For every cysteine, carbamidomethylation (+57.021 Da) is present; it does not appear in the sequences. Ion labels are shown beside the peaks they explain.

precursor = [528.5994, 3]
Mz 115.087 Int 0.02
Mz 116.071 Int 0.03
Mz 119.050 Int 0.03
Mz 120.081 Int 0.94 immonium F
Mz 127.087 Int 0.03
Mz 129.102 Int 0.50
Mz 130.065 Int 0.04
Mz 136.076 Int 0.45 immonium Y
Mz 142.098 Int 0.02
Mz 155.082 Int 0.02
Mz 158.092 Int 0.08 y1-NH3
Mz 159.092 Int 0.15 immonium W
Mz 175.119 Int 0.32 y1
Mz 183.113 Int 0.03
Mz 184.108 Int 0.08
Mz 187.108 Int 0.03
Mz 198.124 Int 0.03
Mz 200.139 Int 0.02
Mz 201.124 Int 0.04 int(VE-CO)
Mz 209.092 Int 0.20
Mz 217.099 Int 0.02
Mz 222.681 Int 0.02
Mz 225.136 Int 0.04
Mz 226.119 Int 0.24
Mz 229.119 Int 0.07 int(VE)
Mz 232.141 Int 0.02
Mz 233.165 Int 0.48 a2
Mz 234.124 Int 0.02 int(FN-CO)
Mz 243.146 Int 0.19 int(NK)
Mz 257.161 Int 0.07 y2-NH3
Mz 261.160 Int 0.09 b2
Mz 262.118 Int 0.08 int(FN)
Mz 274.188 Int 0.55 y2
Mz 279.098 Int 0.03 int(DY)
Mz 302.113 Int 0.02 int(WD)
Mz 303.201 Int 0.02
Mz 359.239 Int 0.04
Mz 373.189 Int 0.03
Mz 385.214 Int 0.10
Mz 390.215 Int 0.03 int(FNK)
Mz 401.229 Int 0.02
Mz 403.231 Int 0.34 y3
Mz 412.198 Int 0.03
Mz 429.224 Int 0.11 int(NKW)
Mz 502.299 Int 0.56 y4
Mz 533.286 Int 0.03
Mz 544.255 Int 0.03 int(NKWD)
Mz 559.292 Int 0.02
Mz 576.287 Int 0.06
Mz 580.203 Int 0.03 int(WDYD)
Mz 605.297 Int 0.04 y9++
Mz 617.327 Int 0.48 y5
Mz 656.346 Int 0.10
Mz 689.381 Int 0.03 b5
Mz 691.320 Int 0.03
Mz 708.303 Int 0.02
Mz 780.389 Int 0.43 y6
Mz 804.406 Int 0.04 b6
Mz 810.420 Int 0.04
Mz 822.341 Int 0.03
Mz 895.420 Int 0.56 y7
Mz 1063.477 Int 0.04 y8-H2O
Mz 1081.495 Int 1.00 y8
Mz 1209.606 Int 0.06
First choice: LFNKWDYDVEVR (99%)
Modified residues: none; Elemental formula: C74H106N18O21; Theoretical neutral mass: 1582.7780 Da; Bond coverage: 10 of 11; Protein match: Small ribosomal subunit protein uS7 domain-containing protein (BJF96_g4086, A0A2J8ECA0); Residues: 30-41

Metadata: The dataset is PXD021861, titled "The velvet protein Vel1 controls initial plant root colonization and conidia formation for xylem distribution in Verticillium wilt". Sample species: Verticillium dahliae JR2. Cleavage enzyme: trypsin. The mass spectrometer was Q Exactive HF. Peaks come from MaxQuant's processed lists, in which most multiply charged fragments are given as 1+.